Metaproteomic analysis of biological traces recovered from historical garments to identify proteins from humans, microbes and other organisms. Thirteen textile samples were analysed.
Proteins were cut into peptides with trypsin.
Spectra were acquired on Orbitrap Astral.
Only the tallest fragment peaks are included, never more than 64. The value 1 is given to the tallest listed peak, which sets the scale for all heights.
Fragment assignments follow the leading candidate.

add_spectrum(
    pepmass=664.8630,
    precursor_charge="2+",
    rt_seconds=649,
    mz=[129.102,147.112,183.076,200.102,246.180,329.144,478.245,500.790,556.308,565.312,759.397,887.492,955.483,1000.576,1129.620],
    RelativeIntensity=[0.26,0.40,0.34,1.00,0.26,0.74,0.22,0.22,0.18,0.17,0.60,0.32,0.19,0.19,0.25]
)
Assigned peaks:
mz,ion
147.112,y1
246.180,y2
759.397,y7
887.492,y8
1000.576,y9
500.790,y9^2
1129.620,y10
565.312,y10^2
200.102,b2
329.144,b3
955.483,b9
478.245,b9^2
129.102,y1-H2O
556.308,y5-NH3
183.076,b2-NH3
Putative peptide: AQELKGEAQQVK
How sure: 50%
Also possible: AQEIKGEAQQVK (confidence 50%)
These differ only by I and L, which have the same mass.